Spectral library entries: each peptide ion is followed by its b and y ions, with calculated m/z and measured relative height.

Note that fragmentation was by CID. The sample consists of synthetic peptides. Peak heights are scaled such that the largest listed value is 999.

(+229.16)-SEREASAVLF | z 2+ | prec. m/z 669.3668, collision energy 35
[279.170] 50 "y2+"
[401.716] 20 "b5++"
[445.232] 40 "b6++"
[446.245] 30 "b2+"
[480.751] 300 "b7++"
[530.285] 869 "b8++"
[586.827] 999 "b9++"
[602.346] 10 "b3+"
[731.389] 20 "b4+"
[802.426] 10 "b5+"
[889.458] 10 "b6+"
[892.489] 30 "y8+"
[960.495] 100 "b7+"
[1059.563] 240 "b8+"
[1172.647] 30 "b9+"

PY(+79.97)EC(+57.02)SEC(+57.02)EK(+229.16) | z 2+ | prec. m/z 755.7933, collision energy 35
[341.090] 200 "b2+"
[376.276] 290 "y1+"
[470.132] 250 "b3+"
[505.318] 160 "y2+"
[521.231] 40 "y6++"
[585.752] 20 "y7++"
[630.163] 230 "b4+"
[665.349] 539 "y3+"
[707.267] 999 "y8++"
[717.195] 150 "b5+"
[794.392] 180 "y4+"
[846.238] 100 "b6+"
[881.424] 370 "y5+"
[1006.268] 40 "b7+"
[1041.454] 280 "y6+"
[1135.311] 110 "b8+"
[1170.497] 320 "y7+"
[1413.526] 20 "y8+"

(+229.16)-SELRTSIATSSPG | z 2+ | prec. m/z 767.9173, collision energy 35
[260.124] 20 "y3+"
[317.202] 20 "b1+"
[446.245] 110 "b2+"
[452.258] 10 "b6++"
[508.801] 40 "b7++"
[544.319] 80 "b8++"
[545.299] 20 "y11++"
[559.329] 20 "b3+"
[594.843] 140 "b9++"
[638.359] 300 "b10++"
[681.875] 999 "b11++"
[715.430] 50 "b4+"
[730.401] 30 "b12++"
[903.510] 20 "b6+"
[976.506] 20 "y10+"
[1016.594] 60 "b7+"
[1087.631] 70 "b8+"
[1089.590] 130 "y11+"
[1188.679] 50 "b9+"
[1218.632] 20 "y12+"
[1275.711] 50 "b10+"
[1362.743] 160 "b11+"

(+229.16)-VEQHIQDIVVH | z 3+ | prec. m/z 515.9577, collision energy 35
[156.077] 120 "y1+"
[255.145] 60 "y2+"
[354.214] 30 "y3+"
[362.203] 480 "b4++"
[412.237] 50 "y7++"
[418.745] 180 "b5++"
[458.281] 190 "b2+"
[467.298] 60 "y4+"
[480.767] 40 "y8++"
[482.774] 150 "b6++"
[540.288] 500 "b7++"
[544.796] 60 "y9++"
[582.325] 190 "y5+"
[586.340] 190 "b3+"
[596.830] 440 "b8++"
[646.364] 999 "b9++"
[695.898] 460 "b10++"
[710.383] 220 "y6+"
[723.399] 180 "b4+"
[823.467] 80 "y7+"
[836.483] 40 "b5+"

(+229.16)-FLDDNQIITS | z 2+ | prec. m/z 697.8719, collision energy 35
[207.098] 100 "y2+"
[320.182] 150 "y3+"
[605.350] 50 "b3+"
[675.367] 50 "y6+"
[962.478] 450 "b6+"
[1075.562] 999 "b7+"
[1188.646] 949 "b8+"

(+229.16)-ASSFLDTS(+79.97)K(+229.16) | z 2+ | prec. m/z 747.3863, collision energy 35
[301.207] 70 "b1+"
[376.276] 350 "y1+"
[388.239] 30 "b2+"
[475.271] 40 "b3+"
[543.274] 20 "y2+"
[622.340] 80 "b4+"
[644.322] 270 "y3+"
[735.424] 110 "b5+"
[759.349] 30 "y4+"
[850.451] 999 "b6+"
[872.433] 40 "y5+"
[951.498] 80 "b7+"
[1019.501] 20 "y6+"
[1106.533] 20 "y7+"
[1118.497] 40 "b8+"
[1193.565] 70 "y8+"

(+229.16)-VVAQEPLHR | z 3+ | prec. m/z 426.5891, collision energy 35
[175.119] 90 "y1+"
[261.661] 539 "y4++"
[312.178] 170 "y2+"
[326.182] 10 "y5++"
[329.239] 220 "b1+"
[390.212] 40 "y6++"
[428.307] 20 "b2+"
[499.344] 440 "b3+"
[522.315] 999 "y4+"
[552.324] 80 "b8++"
[627.403] 320 "b4+"
[651.357] 150 "y5+"
[756.445] 220 "b5+"
[966.582] 10 "b7+"

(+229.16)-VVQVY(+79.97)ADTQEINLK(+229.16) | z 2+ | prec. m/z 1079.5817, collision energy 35
[329.239] 390 "b1+"
[376.276] 749 "y1+"
[428.307] 739 "b2+"
[489.360] 410 "y2+"
[537.821] 20 "y7++"
[556.366] 999 "b3+"
[595.335] 10 "y8++"
[603.403] 879 "y3+"
[630.854] 10 "y9++"
[655.434] 819 "b4+"
[716.487] 669 "y4+"
[752.368] 10 "y10++"
[801.903] 30 "y11++"
[845.529] 529 "y5+"
[898.464] 450 "b5+"
[915.466] 70 "y13++"
[969.501] 380 "b6+"
[973.588] 280 "y6+"
[1074.636] 30 "y7+"
[1084.528] 310 "b7+"
[1185.575] 80 "b8+"
[1189.663] 410 "y8+"
[1260.700] 400 "y9+"
[1313.634] 200 "b9+"
[1442.677] 460 "b10+"
[1503.729] 549 "y10+"
[1555.761] 519 "b11+"
[1602.798] 519 "y11+"
[1669.804] 240 "b12+"
[1730.856] 20 "y12+"
[1782.888] 380 "b13+"
[1829.925] 410 "y13+"

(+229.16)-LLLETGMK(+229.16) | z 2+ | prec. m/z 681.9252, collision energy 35
[343.254] 779 "b1+"
[376.276] 390 "y1+"
[456.338] 899 "b2+"
[507.316] 210 "y2+"
[510.802] 20 "y7++"
[564.338] 529 "y3+"
[569.422] 769 "b3+"
[665.385] 999 "y4+"
[698.465] 799 "b4+"
[794.428] 859 "y5+"
[799.513] 330 "b5+"
[856.534] 210 "b6+"
[907.512] 939 "y6+"
[987.575] 210 "b7+"
[1020.596] 909 "y7+"

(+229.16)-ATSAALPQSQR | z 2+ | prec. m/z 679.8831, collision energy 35
[301.207] 190 "b1+"
[303.178] 20 "y2+"
[390.210] 40 "y3+"
[402.255] 120 "b2+"
[489.287] 130 "b3+"
[518.268] 20 "y4+"
[560.324] 260 "b4+"
[615.321] 579 "y5+"
[631.361] 739 "b5+"
[728.405] 170 "y6+"
[744.445] 999 "b6+"
[799.442] 230 "y7+"
[870.479] 180 "y8+"
[957.511] 260 "y9+"
[969.557] 100 "b8+"
[1056.589] 30 "b9+"
[1058.559] 390 "y10+"
[1184.647] 80 "b10+"

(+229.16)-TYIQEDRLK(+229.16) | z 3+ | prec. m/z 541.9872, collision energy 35
[323.234] 949 "y3++"
[331.218] 60 "b1+"
[376.276] 410 "y1+"
[380.748] 999 "y4++"
[445.269] 10 "y5++"
[489.360] 350 "y2+"
[494.281] 160 "b2+"
[509.298] 50 "y6++"
[565.840] 50 "y7++"
[568.301] 300 "b7++"
[607.365] 260 "b3+"
[624.843] 60 "b8++"
[645.461] 30 "y3+"
[647.372] 200 "y8++"
[735.424] 899 "b4+"
[864.466] 430 "b5+"
[979.493] 240 "b6+"